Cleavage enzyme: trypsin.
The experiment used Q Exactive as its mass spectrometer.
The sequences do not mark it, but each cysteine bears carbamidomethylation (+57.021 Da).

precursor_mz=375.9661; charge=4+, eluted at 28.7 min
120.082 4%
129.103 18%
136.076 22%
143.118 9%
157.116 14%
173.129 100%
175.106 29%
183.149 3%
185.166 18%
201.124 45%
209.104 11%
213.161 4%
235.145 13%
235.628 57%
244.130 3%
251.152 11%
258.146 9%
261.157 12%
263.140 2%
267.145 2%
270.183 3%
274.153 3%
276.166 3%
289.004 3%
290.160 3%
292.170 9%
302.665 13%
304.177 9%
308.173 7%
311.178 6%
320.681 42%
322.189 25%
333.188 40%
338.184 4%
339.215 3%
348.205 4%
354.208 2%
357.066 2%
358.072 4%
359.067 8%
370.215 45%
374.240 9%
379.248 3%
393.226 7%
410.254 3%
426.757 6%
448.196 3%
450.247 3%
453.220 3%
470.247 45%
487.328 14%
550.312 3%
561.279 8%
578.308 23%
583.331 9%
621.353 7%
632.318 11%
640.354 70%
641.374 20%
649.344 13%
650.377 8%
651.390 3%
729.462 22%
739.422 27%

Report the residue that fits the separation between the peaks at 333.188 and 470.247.
That is a gap of 137.059, so it matches histidine (H) (residue mass 137.059).

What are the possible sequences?
ALHAQGAIVGLHGTR
How sure: almost certain
Lower-ranked matches: none

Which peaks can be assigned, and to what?
185.17 IV-CO internal, 209.10 HA internal, 213.16 IV internal, 235.63 y4²⁺, 251.15 LH internal, 270.18 IVG internal, 276.17 y2, 292.17 y5²⁺, 304.18 b3-H2O, 308.17 GLH internal, 320.68 y6²⁺, 322.19 b3, 333.19 y3, 370.22 y7²⁺, 393.23 b4, 426.76 y8²⁺, 450.25 LHAQ internal, 453.22 y4-NH3, 470.25 y4, 550.31 a6, 561.28 b6-NH3, 578.31 b6, 583.33 y5, 621.35 a7, 632.32 b7-NH3, 640.35 y6, 649.34 b7, 739.42 y7

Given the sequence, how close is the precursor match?
The calculated m/z comes out at 375.9653, for an error of +2.1 ppm.